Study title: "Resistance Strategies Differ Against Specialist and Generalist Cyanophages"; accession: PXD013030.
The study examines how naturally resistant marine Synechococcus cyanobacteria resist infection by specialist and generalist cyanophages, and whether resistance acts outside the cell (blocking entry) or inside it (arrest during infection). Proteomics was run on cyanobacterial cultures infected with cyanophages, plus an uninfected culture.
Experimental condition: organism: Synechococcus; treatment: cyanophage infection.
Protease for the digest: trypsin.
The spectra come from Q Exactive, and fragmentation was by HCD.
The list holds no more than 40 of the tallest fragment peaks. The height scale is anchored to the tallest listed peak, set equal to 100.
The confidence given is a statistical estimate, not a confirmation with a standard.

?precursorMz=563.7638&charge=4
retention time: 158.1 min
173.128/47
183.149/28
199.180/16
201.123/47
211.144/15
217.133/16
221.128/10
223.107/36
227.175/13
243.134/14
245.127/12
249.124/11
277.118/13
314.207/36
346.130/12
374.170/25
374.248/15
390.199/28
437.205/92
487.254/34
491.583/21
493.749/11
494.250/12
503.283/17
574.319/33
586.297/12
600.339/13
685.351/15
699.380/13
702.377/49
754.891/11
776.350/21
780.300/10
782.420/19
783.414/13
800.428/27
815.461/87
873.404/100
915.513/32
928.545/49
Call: FSEESEAPFELIPGDDDARK 90%
PTMs: none | Molecular formula: C98H146N24O37 | Theoretical neutral mass: 2251.0281 Da | Error: -0.9 ppm | Matched intensity: 38% | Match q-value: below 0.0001 | Order taken from the database: F1-A7, P8-L11, G14-D17, A18-K20
Ion assignments: 374.170 (int PFE); 374.248 (y3); 390.199 (int FEL); 437.205 (y8++); 487.254 (int PFEL); 491.583 (y13+++); 493.749 (y9++); 494.250 (y9++ M+1); 503.283 (int FELI); 586.297 (y5-H2O); 600.339 (int PFELI); 776.350 (y7); 780.300 (b7); 873.404 (y8)